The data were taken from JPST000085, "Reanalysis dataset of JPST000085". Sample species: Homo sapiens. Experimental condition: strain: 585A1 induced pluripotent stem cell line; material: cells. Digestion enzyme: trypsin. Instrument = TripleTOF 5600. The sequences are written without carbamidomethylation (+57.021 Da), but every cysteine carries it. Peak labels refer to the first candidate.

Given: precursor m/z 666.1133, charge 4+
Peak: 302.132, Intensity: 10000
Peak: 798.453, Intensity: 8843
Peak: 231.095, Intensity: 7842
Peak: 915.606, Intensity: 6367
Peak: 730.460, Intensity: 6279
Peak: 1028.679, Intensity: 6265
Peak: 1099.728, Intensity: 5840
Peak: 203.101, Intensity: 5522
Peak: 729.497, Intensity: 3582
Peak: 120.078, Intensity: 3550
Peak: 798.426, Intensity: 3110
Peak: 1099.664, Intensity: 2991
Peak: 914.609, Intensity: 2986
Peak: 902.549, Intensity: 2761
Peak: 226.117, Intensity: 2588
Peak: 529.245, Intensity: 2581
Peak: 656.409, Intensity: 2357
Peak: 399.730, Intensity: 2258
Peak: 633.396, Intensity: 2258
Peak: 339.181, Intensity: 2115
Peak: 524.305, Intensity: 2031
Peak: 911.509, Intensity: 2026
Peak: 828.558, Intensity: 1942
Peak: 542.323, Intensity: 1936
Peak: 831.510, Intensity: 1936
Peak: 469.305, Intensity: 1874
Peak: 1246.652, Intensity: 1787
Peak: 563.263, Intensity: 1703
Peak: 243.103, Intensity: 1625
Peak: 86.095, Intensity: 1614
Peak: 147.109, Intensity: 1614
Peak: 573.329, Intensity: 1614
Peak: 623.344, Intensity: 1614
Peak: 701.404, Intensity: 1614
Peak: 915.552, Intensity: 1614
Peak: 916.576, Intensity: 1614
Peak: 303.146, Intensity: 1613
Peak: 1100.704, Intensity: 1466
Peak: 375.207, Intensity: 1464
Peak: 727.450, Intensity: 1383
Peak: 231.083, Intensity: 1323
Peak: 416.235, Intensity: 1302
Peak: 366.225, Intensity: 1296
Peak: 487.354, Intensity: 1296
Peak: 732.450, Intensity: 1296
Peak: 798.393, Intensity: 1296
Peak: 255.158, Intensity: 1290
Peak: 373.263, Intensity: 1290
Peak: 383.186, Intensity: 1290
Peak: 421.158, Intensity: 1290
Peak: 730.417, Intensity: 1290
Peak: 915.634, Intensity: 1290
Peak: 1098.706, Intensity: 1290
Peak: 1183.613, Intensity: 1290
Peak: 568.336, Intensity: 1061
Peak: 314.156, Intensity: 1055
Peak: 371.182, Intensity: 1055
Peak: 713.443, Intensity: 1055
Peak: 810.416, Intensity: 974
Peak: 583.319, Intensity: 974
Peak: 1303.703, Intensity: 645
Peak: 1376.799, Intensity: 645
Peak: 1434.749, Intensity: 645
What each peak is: y7 = 798.453, F immonium = 120.078, y7++ = 399.730, b12-NH3 = 1246.652, L/I immonium = 86.095, y5 = 573.329, b12-H2O++ = 623.344, y6 = 701.404, b14-H2O++ = 730.417, b6 = 568.336, b15-H2O++ = 810.416, b13 = 1376.799
Peptide matches:
- QGGLLVNFHPSILTCLLPQLTSPR, 60%
Observed mass: 2660.424 Da